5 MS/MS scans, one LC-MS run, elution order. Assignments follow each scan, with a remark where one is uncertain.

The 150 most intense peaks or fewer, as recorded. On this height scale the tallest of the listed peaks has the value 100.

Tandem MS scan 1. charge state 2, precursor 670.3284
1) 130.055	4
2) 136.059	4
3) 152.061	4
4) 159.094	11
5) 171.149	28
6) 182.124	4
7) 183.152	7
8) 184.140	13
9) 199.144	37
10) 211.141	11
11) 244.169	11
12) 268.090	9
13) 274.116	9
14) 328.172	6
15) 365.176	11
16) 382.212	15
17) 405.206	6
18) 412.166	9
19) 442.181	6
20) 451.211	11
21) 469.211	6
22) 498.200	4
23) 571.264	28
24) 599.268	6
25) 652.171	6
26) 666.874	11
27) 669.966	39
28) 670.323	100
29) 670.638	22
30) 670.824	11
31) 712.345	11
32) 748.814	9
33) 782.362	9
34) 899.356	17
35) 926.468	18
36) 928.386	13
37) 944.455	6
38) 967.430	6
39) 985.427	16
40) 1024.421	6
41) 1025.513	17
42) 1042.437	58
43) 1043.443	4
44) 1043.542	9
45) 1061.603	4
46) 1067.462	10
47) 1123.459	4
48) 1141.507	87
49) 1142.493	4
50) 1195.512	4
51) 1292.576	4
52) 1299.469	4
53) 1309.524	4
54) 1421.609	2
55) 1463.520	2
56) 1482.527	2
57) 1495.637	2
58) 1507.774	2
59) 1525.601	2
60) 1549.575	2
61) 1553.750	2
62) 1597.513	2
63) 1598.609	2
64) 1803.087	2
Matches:
* VVVGGSELTSS(ph)PK: 75%
* VVVGGSELTS(ph)SPK: 20%
Same sequence; the site is what is uncertain.
Annotation (first sequence): a2 at 171.149; b2 at 199.144; y2 at 244.169; y4 at 498.200; y11^2 at 571.264; y8 at 928.386; y10-H3PO4 at 944.455; y9-H2O at 967.430; y9 at 985.427; y10-H2O at 1024.421; y10 at 1042.437; y10 13C at 1043.443; y11-H3PO4 at 1043.542; y11 at 1141.507

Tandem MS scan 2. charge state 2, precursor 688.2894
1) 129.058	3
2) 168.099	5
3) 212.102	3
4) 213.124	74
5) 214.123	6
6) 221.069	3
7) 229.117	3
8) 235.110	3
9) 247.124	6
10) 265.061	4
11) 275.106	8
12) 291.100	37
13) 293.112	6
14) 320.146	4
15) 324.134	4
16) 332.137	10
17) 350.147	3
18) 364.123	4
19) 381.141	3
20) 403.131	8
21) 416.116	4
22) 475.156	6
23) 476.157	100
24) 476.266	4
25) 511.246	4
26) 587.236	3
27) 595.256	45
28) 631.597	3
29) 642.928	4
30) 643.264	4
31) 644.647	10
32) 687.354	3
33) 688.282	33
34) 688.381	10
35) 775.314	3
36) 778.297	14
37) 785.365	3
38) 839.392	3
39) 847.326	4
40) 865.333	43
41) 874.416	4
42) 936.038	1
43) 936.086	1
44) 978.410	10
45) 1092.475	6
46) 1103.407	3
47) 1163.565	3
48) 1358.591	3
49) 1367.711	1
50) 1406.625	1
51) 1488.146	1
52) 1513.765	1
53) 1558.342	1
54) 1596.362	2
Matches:
* GEPNISY(ph)IC(cam)SR: 85%
* GEPNISYIC(cam)S(ph)R: 10%
Same sequence; the site is what is uncertain.
Annotation (first sequence): b4-NH3 at 381.141; b5 at 511.246; y9^2 at 595.256; y5 at 778.297; y6-H2O at 847.326; y6 at 865.333; y7 at 978.410; y8 at 1092.475

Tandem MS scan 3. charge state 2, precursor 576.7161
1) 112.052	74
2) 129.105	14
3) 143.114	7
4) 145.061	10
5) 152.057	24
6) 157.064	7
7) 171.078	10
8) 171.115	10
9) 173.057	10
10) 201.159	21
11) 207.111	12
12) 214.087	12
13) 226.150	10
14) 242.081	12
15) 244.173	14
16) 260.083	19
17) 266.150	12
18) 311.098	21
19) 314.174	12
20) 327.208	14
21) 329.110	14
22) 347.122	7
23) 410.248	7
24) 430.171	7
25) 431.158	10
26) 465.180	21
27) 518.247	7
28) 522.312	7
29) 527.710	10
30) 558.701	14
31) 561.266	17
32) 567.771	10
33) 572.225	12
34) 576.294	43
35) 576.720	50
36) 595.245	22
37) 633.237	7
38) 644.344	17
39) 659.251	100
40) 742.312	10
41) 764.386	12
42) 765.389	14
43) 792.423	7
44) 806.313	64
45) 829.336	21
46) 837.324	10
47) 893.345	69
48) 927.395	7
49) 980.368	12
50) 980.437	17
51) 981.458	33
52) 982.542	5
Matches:
* DGSSFSM(ox)T(ph)PK: 98%
Annotation: a2 at 145.061; b2 at 173.057; b3-H2O at 242.081; b3 at 260.083; y3-H3PO4 at 327.208; b4-H2O at 329.110; b4 at 347.122; y5-H3PO4 at 561.266; y4 at 572.225; precursor^2 at 576.720; y5-CH4SO at 595.245; y5 at 659.251; y6 at 806.313; y7 at 893.345; y8 at 980.368

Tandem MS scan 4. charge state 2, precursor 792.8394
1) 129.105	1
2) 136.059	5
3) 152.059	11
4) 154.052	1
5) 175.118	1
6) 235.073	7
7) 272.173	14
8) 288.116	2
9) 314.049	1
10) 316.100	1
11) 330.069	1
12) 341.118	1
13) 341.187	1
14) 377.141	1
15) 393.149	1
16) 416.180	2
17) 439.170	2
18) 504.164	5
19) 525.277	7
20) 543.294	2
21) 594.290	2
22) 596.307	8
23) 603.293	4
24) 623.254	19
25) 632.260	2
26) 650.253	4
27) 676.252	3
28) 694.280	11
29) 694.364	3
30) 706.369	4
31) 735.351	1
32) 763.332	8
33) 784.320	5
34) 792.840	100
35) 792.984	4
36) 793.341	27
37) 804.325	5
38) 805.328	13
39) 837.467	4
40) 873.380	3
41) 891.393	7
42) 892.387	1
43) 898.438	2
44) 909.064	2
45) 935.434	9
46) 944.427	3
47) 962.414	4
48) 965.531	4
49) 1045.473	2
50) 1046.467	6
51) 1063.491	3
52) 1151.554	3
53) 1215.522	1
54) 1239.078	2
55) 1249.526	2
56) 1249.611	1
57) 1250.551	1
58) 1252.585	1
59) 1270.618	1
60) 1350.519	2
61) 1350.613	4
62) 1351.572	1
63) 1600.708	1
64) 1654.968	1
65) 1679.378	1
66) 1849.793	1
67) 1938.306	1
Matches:
* SM(ox)TGEQIQAPSS(ph)PR: 99%
Annotation: y1 at 175.118; b2 at 235.073; y2 at 272.173; y3-H3PO4 at 341.187; b4 at 393.149; int TGEQ at 416.180; y3 at 439.170; y5-H3PO4 at 525.277; y6-H3PO4 at 596.307; y5 at 623.254; b6 at 650.253; y6 at 694.280; b7 at 763.332; precursor-NH3^2 at 784.320; precursor^2 at 792.840; precursor^2 13C at 793.341; y7-H2O at 804.325; y7-NH3 at 805.328; y8-H3PO4 at 837.467; b8-H2O at 873.380; b8 at 891.393; y8 at 935.434; b9-H2O at 944.427; b9 at 962.414; y9-H3PO4 at 965.531; y9-H2O at 1045.473; y9-NH3 at 1046.467; y9 at 1063.491; b12-H3PO4 at 1215.522; y12 at 1350.613

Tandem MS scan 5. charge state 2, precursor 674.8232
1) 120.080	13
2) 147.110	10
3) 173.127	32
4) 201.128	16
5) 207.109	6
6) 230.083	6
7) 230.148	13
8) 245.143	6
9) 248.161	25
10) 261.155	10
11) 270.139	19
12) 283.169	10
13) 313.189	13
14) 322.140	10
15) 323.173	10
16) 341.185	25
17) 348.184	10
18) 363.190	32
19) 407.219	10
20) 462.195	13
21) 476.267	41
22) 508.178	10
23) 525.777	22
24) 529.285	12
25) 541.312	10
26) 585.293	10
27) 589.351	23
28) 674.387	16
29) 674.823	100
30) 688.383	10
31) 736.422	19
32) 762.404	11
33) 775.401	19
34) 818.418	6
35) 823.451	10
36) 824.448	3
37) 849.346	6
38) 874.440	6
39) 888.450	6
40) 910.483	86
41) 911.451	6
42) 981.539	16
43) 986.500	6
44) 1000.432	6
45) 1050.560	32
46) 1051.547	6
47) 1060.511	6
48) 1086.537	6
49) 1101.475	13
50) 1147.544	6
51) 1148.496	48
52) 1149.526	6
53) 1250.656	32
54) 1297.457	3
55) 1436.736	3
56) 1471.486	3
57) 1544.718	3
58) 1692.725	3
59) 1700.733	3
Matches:
* SLS(ph)ASSFLIDTK: 90%
* S(ph)LSASSFLIDTK: 5%
Same sequence; the site is what is uncertain.
Annotation (first sequence): F immonium at 120.080; y1 at 147.110; a2 at 173.127; y2-H2O at 230.148; y2 at 248.161; b3-H3PO4 at 270.139; int SSF at 322.140; b4-H3PO4 at 341.185; y3 at 363.190; y4 at 476.267; b5-H2O at 508.178; y10-H3PO4^2 at 525.777; y5 at 589.351; precursor^2 at 674.823; y6 at 736.422; b8-H3PO4 at 775.401; y7 at 823.451; y7 13C at 824.448; y8 at 910.483; y9 at 981.539; y10-H3PO4 at 1050.560; b10 at 1101.475; y10 at 1148.496

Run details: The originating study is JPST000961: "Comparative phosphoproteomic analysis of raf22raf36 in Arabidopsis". The material is from Arabidopsis thaliana. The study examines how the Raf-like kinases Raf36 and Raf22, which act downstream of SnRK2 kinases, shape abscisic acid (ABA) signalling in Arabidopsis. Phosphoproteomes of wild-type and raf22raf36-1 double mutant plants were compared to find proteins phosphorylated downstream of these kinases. Proteins were digested with trypsin. The measurements were made on TripleTOF 5600.